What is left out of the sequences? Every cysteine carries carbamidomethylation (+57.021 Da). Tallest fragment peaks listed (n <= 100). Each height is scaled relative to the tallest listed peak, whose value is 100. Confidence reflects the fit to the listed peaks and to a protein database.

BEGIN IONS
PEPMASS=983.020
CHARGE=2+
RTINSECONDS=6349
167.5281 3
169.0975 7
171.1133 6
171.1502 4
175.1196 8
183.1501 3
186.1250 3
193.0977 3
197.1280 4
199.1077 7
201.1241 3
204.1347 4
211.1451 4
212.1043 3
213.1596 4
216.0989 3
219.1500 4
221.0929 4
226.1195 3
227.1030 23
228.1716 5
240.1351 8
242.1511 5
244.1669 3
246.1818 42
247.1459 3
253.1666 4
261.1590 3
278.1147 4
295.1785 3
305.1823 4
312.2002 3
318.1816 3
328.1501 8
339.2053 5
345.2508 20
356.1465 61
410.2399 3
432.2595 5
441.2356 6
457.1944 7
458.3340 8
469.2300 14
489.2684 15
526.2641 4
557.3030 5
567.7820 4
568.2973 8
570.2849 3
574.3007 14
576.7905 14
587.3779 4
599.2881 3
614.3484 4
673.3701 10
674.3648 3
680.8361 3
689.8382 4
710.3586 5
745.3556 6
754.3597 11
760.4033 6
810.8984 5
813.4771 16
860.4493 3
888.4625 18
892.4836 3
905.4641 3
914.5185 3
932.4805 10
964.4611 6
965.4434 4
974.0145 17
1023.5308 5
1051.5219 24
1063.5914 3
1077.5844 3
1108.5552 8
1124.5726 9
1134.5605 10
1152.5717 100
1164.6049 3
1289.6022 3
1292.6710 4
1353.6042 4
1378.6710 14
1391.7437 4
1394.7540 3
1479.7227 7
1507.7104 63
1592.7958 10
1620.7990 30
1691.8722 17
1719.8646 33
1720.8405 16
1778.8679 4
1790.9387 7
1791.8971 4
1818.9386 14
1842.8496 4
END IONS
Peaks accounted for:
246.1818: y2
345.2508: y3
458.3340: y4
587.3779: y5
813.4771: y7
914.5185: y8
1077.5844: y9
1292.6710: y11
1391.7437: y12
905.4641: y15++
312.2002: b2
574.3007: b4
673.3701: b5
760.4033: b6
888.4625: b7
1051.5219: b8
526.2641: b8++
1152.5717: b9
576.7905: b9++
1378.6710: b11
689.8382: b11++
1507.7104: b12
754.3597: b12++
1620.7990: b13
810.8984: b13++
1719.8646: b14
1818.9386: b15
228.1716: y2-H2O
295.1785: b2-NH3
1134.5605: b9-H2O
567.7820: b9-H2O++
680.8361: b11-H2O++
745.3556: b12-H2O++
1023.5308: a8
1124.5726: a9
1479.7227: a12
1592.7958: a13
1691.8722: a14
1790.9387: a15
974.0145: precursor-H2O++
171.1133: TP-CO internal
199.1077: TP internal
213.1596: IV internal
216.0989: SQ internal
227.1030: PE internal
328.1501: TPE internal
356.1465: PEE internal
457.1944: TPEE internal
469.2300: PEEI internal
568.2973: PEEIV internal
Shortlist:
1) (ac)-LRFDVSQYTPEEIVVK [tentative, 40%]
2) something else [tentative, 60%]
Observed mass: 1964.025 Da

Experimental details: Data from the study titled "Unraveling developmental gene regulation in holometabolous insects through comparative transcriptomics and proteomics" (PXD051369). The sample originates from Bombyx mori. Sample details: material: whole animal; time: pupa, day 3 post-pupation; stage: pupa. The proteins underwent trypsin digestion. Acquisition details: instrument Orbitrap Exploris 480, fragmentation HCD.